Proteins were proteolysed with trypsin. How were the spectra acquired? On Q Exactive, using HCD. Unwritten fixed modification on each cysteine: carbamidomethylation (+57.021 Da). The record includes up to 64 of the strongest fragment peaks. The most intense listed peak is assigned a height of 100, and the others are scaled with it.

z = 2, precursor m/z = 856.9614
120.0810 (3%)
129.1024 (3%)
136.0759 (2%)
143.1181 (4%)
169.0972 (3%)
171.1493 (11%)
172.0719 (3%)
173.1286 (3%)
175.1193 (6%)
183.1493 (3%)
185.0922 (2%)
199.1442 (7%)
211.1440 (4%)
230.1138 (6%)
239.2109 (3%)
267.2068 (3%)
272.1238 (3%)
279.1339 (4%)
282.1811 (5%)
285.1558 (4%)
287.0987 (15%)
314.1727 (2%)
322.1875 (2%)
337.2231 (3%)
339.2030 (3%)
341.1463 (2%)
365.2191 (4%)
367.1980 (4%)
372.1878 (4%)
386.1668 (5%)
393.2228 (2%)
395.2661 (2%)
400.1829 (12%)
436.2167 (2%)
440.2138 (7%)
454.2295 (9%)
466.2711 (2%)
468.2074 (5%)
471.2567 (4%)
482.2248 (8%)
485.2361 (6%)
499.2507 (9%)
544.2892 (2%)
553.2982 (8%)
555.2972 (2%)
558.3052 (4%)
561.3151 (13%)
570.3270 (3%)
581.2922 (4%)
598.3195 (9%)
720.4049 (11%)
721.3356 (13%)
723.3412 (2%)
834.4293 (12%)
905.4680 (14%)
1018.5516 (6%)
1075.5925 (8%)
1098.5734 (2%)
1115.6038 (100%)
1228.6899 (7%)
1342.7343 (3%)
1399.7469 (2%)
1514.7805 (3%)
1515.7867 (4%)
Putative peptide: VVN(deam)GNLPLALCPAAFR
Confidence in the match: 0.99
Molecular formula: C77H125N21O21S
Theoretical neutral mass: 1711.9080 Da
Precursor mass error: +0.2 ppm
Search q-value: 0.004
Observed mass: 1711.908 Da
Residues the ladder does not order: L10-C11, P12-A13
Peaks accounted for: y(1) (175.1193) | y(2) (322.1875) | y(3) (393.2228) | y(5) (561.3151) | y(7) (834.4293) | y(8) (905.4680) | y(9) (1018.5516) | y(10) (1115.6038) | y(10) 2+ (558.3052) | y(11) (1228.6899) | y(12) (1342.7343) | y(13) (1399.7469) | y(14) (1514.7805) | b(2) (199.1442) | b(3) (314.1727) | b(5) (485.2361) | b(6) (598.3195) | y(5)-NH3 (544.2892) | y(10)-NH3 (1098.5734) | b(5)-NH3 (468.2074) | b(6)-NH3 (581.2922) | a(2) (171.1493) | a(6) (570.3270) | internal PA (169.0972) | internal GN (172.0719) | internal LP-CO (183.1493) | internal LP (211.1440) | internal VN(deam)G (272.1238) | internal PLA (282.1811) | internal GNL (285.1558) | internal N(deam)GN (287.0987) | internal VN(deam)GN (386.1668) | internal LPLA (395.2661) | internal N(deam)GNL (400.1829) | internal PLALC (555.2972) | imm(F) (120.0810) | y(14) isotope (1515.7867)